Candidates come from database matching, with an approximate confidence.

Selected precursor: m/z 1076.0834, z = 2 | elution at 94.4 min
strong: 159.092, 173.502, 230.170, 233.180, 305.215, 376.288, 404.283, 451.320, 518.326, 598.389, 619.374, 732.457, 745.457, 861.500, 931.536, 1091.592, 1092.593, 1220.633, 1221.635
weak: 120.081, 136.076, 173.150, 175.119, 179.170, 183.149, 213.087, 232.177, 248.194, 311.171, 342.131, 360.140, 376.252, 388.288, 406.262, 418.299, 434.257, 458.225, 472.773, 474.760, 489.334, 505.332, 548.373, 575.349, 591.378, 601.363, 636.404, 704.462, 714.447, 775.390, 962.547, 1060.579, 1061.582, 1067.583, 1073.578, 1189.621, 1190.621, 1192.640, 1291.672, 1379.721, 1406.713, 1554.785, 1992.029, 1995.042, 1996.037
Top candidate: [TMTpro]-VNTLETEEWFFK[TMTpro]
Reliability: 99%
Formula: C89[13C]14H153N17[15N]4O28 | Explained intensity: 69% | Source protein: Tyrosine-protein kinase Lyn (Lyn, Q07014) | Measured neutral mass: 2150.152 Da
Fragment ions: 120.081 -> immonium F; 159.092 -> immonium W; 305.215 -> cleaved tag; 342.131 -> int. ETE-H2O; 360.140 -> int. ETE; 376.288 -> a1; 404.283 -> b1; 451.320 -> y1; 458.225 -> int. NTLE; 518.326 -> b2; 591.378 -> a3; 598.389 -> y2; 601.363 -> b3-H2O; 619.374 -> b3; 704.462 -> a4; 714.447 -> b4-H2O; 732.457 -> b4; 745.457 -> y3; 861.500 -> b5; 931.536 -> y4; 962.547 -> b6; 1060.579 -> y5; 1073.578 -> b7-H2O; 1091.592 -> b7; 1189.621 -> y6; 1190.621 -> y6 13C; 1192.640 -> a8; 1220.633 -> b8; 1221.635 -> b8 13C; 1406.713 -> b9

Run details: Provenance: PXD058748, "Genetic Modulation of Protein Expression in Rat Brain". The biological source of the sample is Rattus norvegicus. Conditions of this sample: material: whole brain. Digestion: trypsin. Note that the data were acquired on Orbitrap Fusion with HCD fragmentation.